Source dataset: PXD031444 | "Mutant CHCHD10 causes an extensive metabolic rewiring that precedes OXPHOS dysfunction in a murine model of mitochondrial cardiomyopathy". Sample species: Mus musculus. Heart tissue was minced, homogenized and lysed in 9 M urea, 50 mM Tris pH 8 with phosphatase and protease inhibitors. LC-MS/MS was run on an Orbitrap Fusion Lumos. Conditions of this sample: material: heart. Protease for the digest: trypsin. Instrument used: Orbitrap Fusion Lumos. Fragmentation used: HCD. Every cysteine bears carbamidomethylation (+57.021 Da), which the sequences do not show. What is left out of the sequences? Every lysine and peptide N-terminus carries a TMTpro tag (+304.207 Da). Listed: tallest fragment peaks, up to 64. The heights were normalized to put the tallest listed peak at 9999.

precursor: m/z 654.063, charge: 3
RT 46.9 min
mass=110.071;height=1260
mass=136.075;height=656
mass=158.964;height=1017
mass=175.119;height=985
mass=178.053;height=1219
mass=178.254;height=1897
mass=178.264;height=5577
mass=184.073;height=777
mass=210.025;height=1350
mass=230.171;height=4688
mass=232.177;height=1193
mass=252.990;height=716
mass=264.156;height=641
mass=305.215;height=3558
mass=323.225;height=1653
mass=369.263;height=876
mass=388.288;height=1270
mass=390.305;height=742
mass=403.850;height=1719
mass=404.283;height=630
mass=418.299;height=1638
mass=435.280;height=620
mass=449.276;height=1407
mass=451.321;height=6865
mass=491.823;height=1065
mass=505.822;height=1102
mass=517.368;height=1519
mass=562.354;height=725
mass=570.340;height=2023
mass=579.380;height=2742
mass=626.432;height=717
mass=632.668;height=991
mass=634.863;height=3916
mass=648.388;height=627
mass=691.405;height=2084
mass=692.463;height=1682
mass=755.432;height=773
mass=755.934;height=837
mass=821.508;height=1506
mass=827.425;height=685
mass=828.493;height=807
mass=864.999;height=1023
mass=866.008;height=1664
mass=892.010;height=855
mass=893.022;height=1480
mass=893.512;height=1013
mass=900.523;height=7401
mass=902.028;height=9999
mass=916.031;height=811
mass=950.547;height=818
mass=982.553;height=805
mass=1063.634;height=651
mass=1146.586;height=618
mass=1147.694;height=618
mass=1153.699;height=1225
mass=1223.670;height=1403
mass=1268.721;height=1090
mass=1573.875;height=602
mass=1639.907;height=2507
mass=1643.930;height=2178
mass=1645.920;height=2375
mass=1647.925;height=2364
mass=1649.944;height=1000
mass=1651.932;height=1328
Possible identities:
  KCLEELQK (confidence 0.99)
Mods: only the fixed ones; Chemical formula: C68[13C]21H153N15[15N]6O24S; Matched intensity: 31%; Bond coverage: 7 of 7; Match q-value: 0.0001; Organism: Mus musculus; Neutral mass: 1959.167 Da; Residues the ladder does not order: none
Peak identities:
whole tag 305.22
b1(2+) 369.26
b2(2+) 449.28
y1 451.32
b3(2+) 505.82
y2-NH3 562.35
b4(2+) 570.34
y2 579.38
b5(2+) 634.86
p-NH3(3+) 648.39
b6(2+) 691.41
y3 692.46
b7(2+) 755.43
b7(2+) iso1 755.93
y4 821.51
y5 950.55
y6 1063.63
y7 1223.67
b5 1268.72